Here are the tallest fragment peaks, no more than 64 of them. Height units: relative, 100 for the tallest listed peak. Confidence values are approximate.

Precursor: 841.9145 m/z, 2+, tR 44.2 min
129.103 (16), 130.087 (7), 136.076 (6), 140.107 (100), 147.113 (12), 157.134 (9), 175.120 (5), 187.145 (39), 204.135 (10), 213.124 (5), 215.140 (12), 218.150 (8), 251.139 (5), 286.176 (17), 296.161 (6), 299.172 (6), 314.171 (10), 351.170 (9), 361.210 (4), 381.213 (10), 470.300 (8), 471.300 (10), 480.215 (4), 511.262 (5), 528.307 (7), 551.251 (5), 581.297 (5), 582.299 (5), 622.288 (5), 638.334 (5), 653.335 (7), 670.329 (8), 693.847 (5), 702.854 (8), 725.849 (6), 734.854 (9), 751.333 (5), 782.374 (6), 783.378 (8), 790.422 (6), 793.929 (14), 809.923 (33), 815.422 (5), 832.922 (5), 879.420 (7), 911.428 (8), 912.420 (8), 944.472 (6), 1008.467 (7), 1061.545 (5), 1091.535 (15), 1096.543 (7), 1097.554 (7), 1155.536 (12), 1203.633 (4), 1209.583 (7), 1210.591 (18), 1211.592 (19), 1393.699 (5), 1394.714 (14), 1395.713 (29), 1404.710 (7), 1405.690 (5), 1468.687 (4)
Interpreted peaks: 187.145 a(2), 809.923 prec-CH4SO^2, 129.103 y(1)-H2O, 1091.535 y(10)-CH4SO, 147.113 y(1), 215.140 b(2), 1155.536 y(10), 204.135 y(2), 351.170 y(3), 734.854 y(12)^2, 702.854 y(12)-CH4SO^2, 670.329 y(11)^2, 528.307 b(4), 130.087 y(1)-NH3, 1008.467 y(9), 879.420 y(8), 1404.710 y(12)-CH4SO, 944.472 y(9)-CH4SO, 725.849 y(12)-H2O^2, 638.334 y(11)-CH4SO^2, 751.333 y(7), 832.922 prec-H2O^2, 551.251 y(5), 1061.545 b(8), 622.288 y(6), 815.422 y(8)-CH4SO, 480.215 y(4), 1203.633 b(10), 1468.687 y(12)
Sequence: TIEK[Propionyl]FEKEAAEM[Oxidation]GK (90%)
Chemical formula: C73H119N17O26S | Monoisotopic mass: 1681.8233 Da | Error: -5.3 ppm | Matched intensity: 41% | Backbone bonds with an ion: 12 of 13 | Observed mass: 1681.814 Da | Order not fixed by the main ion series: T1-I2

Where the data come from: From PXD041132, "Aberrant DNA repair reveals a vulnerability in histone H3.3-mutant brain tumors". Species of origin: Homo sapiens. Protease: trypsin. Mass spectrometer: Q Exactive HF. Fragmentation method: HCD.